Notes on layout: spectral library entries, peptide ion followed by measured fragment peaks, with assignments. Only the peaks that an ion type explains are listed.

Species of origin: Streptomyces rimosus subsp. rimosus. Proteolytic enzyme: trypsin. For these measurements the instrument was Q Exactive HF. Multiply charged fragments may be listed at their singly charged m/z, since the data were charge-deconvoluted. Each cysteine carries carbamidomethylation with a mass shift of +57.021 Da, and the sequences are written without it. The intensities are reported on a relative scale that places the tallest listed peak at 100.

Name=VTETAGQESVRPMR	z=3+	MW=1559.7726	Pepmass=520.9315
112.0867: 4 "imm. R-NH3"
129.0658: 3 "int AG"
145.0969: 3 "int TA-CO"
155.0816: 3 "int TA-H2O"
158.0921: 4 "y1-NH3"
169.0971: 5 "int SV-H2O"
173.0918: 4 "int TA"
173.1289: 27 "a2"
175.1196: 35 "y1"
183.1134: 11 "b2-H2O"
186.0879: 3 "int GQ"
187.1083: 2 "int SV"
201.1236: 15 "b2"
203.1030: 10 "int TE-CO"
213.0874: 6 "int TE-H2O"
231.0979: 9 "int TE"
312.1569: 4 "b3-H2O"
403.2137: 11 "y3"
542.2938: 3 "y4-NH3"
607.3130: 4 "y11-H2O²⁺"
728.3860: 8 "y6-NH3"
745.4174: 5 "y6"
874.4608: 5 "y7"
1002.5196: 3 "y8"
1042.5182: 4 "y9-NH3"
1059.5392: 36 "y9"
1130.5781: 43 "y10"
1231.6240: 100 "y11"
1342.6573: 24 "y12-H2O"
1360.6665: 92 "y12"
1443.7152: 8 "y13-H2O"
1461.7159: 65 "y13"
END
Posterior probability: 99%

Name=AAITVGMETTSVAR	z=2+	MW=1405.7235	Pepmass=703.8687
339.2052: 22 "b4-H2O"
357.2152: 10 "b4"
432.2591: 4 "y4"
438.2734: 5 "b5-H2O"
533.3078: 4 "y5"
634.3542: 13 "y6"
745.3854: 1 "y7-H2O"
763.3968: 15 "y7"
894.4381: 15 "y8"
933.4431: 5 "y9-H2O"
951.4591: 100 "y9"
1032.5129: 1 "y10-H2O"
1050.5286: 30 "y10"
1133.5619: 1 "y11-H2O"
1151.5754: 29 "y11"
1264.6549: 1 "y12"
END
Posterior probability: 99%

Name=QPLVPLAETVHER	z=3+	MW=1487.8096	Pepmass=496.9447
110.0720: 100 "imm. H"
112.0874: 8 "imm. R-NH3"
158.0925: 11 "y1-NH3"
175.1197: 62 "y1"
208.1087: 10 "b2-H2O"
221.1133: 8 "y3²⁺"
282.1811: 10 "int PLA"
304.1600: 23 "y2"
338.1822: 11 "int TVH"
420.2614: 46 "b4-H2O"
441.2220: 30 "y3"
540.2888: 17 "y4"
630.3947: 7 "b6-H2O"
641.3375: 44 "y5"
701.4349: 14 "b7-H2O"
752.3727: 8 "y6-H2O"
770.3842: 31 "y6"
841.4185: 90 "y7"
954.5017: 29 "y8"
1051.5586: 34 "y9"
END
Posterior probability: 99%